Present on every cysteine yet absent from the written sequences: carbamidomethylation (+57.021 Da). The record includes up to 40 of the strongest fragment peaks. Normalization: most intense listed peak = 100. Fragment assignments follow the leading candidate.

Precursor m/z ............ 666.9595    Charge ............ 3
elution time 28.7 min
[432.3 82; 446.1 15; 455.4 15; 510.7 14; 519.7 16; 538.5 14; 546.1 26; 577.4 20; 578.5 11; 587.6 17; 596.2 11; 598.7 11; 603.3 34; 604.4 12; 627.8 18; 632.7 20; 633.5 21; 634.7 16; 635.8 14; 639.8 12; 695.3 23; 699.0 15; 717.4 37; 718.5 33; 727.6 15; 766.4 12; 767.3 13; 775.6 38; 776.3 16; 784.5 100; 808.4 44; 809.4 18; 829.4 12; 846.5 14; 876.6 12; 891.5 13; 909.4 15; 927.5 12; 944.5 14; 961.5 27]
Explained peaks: 432.3 y4; 455.4 b9^2; 519.7 b10^2; 577.4 b11^2; 596.2 y11^2; 603.3 y6; 604.4 y6 13C; 695.3 b7; 699.0 b13^2; 717.4 y7; 727.6 b14^2; 784.5 b15^2; 808.4 b8; 809.4 b8 13C; 829.4 y8-NH3 or y16-H2O^2; 846.5 y8; 876.6 b17^2; 909.4 b9; 944.5 y9-NH3; 961.5 y9
Assignment: ADHGNAELTEDENGNPSTK
How sure: very strong
Elemental formula: C79H123N25O36; Calculated monoisotopic mass: 1997.8563 Da; Error: +0.2 ppm; Matched intensity: 61%; Backbone bonds with an ion: 10 of 18; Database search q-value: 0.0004; Taxon: Mesomycoplasma hyopneumoniae; Cleavage: one end was not made by the enzyme

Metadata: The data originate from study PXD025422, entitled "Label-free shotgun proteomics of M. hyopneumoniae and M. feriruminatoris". The study's record names Mesomycoplasma hyopneumoniae 232 and Mycoplasma feriruminatoris. Sample conditions: strain: 232; material: cells; medium: Hayflick medium without glucose with 0.5% sodium pyruvate; time: 48 h growth. Digestion: trypsin. Data were collected with CID fragmentation on LTQ Orbitrap Velos. Fragments were measured at unit resolution, so match them within 0.5 m/z.